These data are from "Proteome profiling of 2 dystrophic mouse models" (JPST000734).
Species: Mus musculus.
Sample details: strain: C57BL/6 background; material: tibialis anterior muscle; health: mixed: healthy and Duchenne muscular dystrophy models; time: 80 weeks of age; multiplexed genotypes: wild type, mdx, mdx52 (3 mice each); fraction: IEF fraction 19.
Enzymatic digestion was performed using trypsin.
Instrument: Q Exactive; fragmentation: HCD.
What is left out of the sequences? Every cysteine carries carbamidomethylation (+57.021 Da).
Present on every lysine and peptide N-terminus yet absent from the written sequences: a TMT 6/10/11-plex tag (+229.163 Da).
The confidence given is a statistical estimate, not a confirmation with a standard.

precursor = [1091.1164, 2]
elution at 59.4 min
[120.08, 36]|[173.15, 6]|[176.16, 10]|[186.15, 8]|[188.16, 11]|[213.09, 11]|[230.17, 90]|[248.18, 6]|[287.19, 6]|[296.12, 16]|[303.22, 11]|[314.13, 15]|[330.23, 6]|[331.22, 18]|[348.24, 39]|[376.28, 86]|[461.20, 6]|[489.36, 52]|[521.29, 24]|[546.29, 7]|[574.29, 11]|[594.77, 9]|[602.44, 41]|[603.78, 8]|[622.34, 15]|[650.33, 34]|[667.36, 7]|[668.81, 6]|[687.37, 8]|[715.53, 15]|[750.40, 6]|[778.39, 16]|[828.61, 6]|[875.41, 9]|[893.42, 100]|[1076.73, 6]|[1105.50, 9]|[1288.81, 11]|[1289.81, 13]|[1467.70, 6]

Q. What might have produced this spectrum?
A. TW(kyn)EQDPDTFLIIIK
Estimated confidence: 0.90
Next best: -

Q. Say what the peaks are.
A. y1 (376.28) | y2 (489.36) | y3 (602.44) | y4 (715.53) | y5 (828.61) | y7 (1076.73) | y9 (1288.81) | b1 (331.22) | b2 (521.29) | b3 (650.33) | b4 (778.39) | b5 (893.42) | b7 (1105.50) | b5-H2O (875.41) | a1 (303.22) | a3 (622.34) | a4 (750.40) | internal DP (213.09) | internal PDT-H2O (296.12) | internal PDT (314.13) | internal PDTF (461.20) | internal PDTFL (574.29) | internal PDTFLI (687.37) | immonium F (120.08) | intact tag (230.17) | y9 M+1 (1289.81)

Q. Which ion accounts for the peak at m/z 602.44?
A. What appears at m/z 602.44 is y3, namely the last 3 residues (IIK), charge 1+.

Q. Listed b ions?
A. b1, b2, b3, b4, b5 and b7.

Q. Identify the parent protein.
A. 3-hydroxyisobutyryl-CoA hydrolase, mitochondrial (Hibch, Q8QZS1), residues 73 to 86.